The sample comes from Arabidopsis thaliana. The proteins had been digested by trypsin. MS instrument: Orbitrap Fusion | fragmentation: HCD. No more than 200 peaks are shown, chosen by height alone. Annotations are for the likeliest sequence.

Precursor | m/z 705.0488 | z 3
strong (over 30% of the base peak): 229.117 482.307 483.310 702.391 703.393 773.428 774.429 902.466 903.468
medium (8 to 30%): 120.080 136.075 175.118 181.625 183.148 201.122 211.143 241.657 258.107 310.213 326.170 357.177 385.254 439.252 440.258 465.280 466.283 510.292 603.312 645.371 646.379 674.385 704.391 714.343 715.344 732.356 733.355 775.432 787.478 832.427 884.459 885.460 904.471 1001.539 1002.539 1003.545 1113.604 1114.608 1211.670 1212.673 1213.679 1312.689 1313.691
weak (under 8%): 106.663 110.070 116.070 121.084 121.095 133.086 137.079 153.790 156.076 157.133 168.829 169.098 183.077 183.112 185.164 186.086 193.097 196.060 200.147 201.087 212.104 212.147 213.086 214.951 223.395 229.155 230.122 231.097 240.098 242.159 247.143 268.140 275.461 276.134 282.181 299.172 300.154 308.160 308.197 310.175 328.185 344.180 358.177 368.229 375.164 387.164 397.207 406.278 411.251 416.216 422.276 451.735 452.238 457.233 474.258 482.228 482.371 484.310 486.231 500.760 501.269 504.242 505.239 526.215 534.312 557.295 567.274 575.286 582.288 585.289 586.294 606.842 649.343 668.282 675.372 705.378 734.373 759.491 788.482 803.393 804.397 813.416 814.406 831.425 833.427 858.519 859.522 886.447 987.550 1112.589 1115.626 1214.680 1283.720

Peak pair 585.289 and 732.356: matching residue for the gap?
Between the peaks lies a gap of 147.067, matching phenylalanine (F), for which the residue mass is 147.068.

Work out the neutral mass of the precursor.
The m/z less the proton mass (1.00728), all multiplied by 3, is 2112.125 Da.

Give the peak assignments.
y1 +R (175.118), y3 +PL (385.254), y4 +P (482.307), y4^2 (241.657), y5 +Y (645.371), y6 +G (702.391), y7 +A (773.428), y8^2 +E (451.735), y9 +V (1001.539), y9^2 (501.269), b2 +EV (229.117), b3 +V (328.185), b4 +E (457.233), b5 +Q (585.289), b6 +F (732.356), b7 +V (831.425), b8 +A (902.466), b10 +PL (1112.589), b11 +V (1211.670), y3-NH3 (368.229), y4-NH3 (465.280), b3-H2O (310.175), b5-H2O (567.274), b6-H2O (714.343), b7-H2O (813.416), a2 (201.122), a5 (557.295), AP internal (169.098), EA-H2O internal (183.077), PL-CO internal (183.148), EA internal (201.087), PL internal (211.143), EQ-H2O internal (240.098), FV internal (247.143), EQ internal (258.107), QF internal (276.134), APL internal (282.181), VEA internal (300.154), PPL internal (308.197), PLV internal (310.213), VEQ internal (357.177), YPP internal (358.177), PLVE internal (439.252), VEQF internal (504.242), PLVEA internal (510.292), imm F (120.080), imm Y (136.075), imm F+i (121.084), imm Y+i (137.079), PL internal+i (212.147), b2+i (230.122), y4^2+i (242.159), PLVE internal+i (440.258), y8^2+i (452.238), y4-NH3+i (466.283), y4+i (483.310), y4+2i (484.310), b5+i (586.294), y6+i (703.393), y6+2i (704.391), b6+i (733.355), y7+i (774.429), y7+2i (775.432), b8+i (903.468), b8+2i (904.471)

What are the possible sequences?
1. EVVEQFVAPLVEAGYPPLR, confident

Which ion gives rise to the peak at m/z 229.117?
Identity of m/z 229.117: b2 - the first 2 residues (EV), charge 1+.

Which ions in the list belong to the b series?
b2, b3, b4, b5, b6, b7, b8, b10 and b11.

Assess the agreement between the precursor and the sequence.
The m/z calculates to 705.0491, so the error is -0.5 ppm.